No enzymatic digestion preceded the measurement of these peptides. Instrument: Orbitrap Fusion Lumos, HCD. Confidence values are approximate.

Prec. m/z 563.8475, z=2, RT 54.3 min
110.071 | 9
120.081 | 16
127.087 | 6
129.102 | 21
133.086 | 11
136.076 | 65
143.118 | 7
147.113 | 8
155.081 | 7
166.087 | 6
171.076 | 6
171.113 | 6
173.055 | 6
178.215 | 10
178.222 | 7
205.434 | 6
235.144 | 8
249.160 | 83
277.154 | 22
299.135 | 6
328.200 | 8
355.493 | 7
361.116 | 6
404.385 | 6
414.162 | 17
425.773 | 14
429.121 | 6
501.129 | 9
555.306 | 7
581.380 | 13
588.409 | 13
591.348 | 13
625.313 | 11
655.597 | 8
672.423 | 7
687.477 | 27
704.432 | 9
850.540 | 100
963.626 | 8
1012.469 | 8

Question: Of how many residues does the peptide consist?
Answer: 9 residues in total.

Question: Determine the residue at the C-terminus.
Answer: K (lysine).

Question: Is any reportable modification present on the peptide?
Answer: No, there is none to report.

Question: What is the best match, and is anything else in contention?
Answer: YLYVTKVLK
Confidence in the match: confident

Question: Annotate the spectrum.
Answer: 147.113 -> y1+; 588.409 -> y5+; 687.477 -> y6+; 850.540 -> y7+; 425.773 -> y7++; 963.626 -> y8+; 277.154 -> b2+; 129.102 -> y1-H2O+; 249.160 -> a2+; 136.076 -> immonium Y

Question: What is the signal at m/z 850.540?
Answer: m/z 850.540 = y7+; the last 7 residues (YVTKVLK), charge 1+.

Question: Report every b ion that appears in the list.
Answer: b2.

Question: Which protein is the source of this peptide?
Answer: ER lumen protein-retaining receptor 3 (KDELR3, O43731), residues 196 to 204.